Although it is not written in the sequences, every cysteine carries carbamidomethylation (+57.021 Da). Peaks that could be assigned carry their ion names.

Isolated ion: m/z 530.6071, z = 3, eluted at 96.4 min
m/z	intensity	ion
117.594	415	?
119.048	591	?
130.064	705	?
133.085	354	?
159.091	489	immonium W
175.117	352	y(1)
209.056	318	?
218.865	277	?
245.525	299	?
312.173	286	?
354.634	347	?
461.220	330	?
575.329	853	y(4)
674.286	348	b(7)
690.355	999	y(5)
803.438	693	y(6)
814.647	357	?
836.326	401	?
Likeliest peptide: M(+15.99)NGGINALLDTWIR, 90%
Modified residues: oxidation on M1
Molecular formula: C69H112N20O21S
Mass error: -2.3 ppm
Share of listed intensity explained: 44%
Bond coverage: 5 of 13
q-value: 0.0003
Measured neutral mass: 1588.799 Da

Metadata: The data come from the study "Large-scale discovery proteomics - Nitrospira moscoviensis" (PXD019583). Source species: Nitrospira moscoviensis. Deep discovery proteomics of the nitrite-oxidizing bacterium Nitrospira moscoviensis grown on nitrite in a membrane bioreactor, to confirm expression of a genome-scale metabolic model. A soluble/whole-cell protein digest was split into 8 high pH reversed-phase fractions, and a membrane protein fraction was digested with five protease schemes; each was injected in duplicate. Experimental condition: run type: fraction series; strain: M-1; genome: NZ_CP011801.1; material: cells; medium: NOB mineral salts medium with nitrite; setting: membrane bioreactor, steady state; extract: soluble protein fraction, high pH reversed-phase fractionated; fraction: high pH fraction 7. Enzyme: trypsin. Instrument for these spectra: Q Exactive.